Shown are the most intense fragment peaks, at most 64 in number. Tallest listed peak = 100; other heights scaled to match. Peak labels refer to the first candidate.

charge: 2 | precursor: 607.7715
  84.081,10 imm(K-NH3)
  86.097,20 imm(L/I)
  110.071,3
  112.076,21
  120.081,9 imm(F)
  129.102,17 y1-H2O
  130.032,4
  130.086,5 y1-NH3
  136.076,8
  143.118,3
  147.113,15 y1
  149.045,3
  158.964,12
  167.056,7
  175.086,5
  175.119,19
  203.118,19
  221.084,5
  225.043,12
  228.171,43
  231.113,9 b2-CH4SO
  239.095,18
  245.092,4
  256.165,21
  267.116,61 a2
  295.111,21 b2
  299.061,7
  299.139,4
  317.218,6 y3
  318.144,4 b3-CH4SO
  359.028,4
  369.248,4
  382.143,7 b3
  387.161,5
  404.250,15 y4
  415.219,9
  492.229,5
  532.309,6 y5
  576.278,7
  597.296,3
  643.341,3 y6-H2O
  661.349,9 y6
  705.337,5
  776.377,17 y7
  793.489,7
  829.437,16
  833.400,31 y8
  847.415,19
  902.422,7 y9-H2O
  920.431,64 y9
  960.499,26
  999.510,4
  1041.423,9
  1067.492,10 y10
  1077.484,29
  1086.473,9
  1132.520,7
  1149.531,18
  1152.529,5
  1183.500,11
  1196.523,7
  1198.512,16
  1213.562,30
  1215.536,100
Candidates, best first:
1. M(ox)FSGDEQSGIK (confidence 99%)
Mods: oxidation on M1
Monoisotopic mass: 1213.5285 Da
Intensity explained: 38%
Protein match: dolichyl-phosphooligosaccharide-protein glycotransferase (NVIE_025270, A0A060HUN4)
Position in protein: 557-567

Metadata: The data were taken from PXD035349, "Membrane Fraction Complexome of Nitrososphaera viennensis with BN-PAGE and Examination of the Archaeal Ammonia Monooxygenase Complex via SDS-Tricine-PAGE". Source organism: Nitrososphaera viennensis EN76. Membrane fractions were isolated by ultracentrifugation, solubilised with DDM and separated by 3-12% BN-PAGE or 15% SDS-Tricine-PAGE. Gel bands were reduced, alkylated and digested with trypsin, chymotrypsin or GluC, then desalted on C18 StageTips. Analysis by nanoLC-MS/MS on a Q Exactive HF-X with HCD. The sample: strain: EN76; material: membrane fraction; medium: freshwater medium with ammonium chloride and pyruvate; setting: continuous bioreactor culture; extract: n-dodecyl-beta-D-maltoside solubilised membrane proteins, gel bands. The protein sample was treated with trypsin for digestion. Fragment peaks have been charge-reduced to 1+ wherever their charge could be determined.